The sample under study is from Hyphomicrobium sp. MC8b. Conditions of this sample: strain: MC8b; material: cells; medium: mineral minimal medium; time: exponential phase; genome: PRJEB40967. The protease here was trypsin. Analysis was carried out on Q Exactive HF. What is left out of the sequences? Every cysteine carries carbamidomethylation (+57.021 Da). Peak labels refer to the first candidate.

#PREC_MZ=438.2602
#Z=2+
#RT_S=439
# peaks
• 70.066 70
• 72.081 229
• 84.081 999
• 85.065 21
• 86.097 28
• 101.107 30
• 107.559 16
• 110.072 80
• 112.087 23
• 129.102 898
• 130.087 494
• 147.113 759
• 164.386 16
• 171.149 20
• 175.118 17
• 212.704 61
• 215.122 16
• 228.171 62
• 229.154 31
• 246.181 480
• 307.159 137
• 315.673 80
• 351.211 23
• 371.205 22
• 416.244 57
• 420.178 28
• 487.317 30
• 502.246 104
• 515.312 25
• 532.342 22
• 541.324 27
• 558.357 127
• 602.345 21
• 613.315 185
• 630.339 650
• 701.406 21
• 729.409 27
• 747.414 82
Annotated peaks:
- y1+ +K, 147.113
- y2+ +V, 246.181
- y6+, 747.414
- b3+ +KMR, 416.244
- b4+ +V, 515.312
- b5+ +D, 630.339
- b5++, 315.673
- b6+ +V, 729.409
- y1-H2O+, 129.102
- y1-NH3+, 130.087
- y2-H2O+, 228.171
- y2-NH3+, 229.154
- b5-NH3+, 613.315
- b5-NH3++, 307.159
- a1+, 101.107
- a4+, 487.317
- a5+, 602.345
- internal RVD, 371.205
- internal MRVD, 502.246
- imm. V, 72.081
- imm. K-NH3, 84.081
- imm. R-NH3, 112.087
ID: KMRVDVK
Chance of being right: 99%
Elemental formula: C37H70N12O10S
Precursor mass error: -0.0 ppm
Matched intensity: 90%
Cleavages seen: 5 of 6
Residues the ladder does not order: M2-R3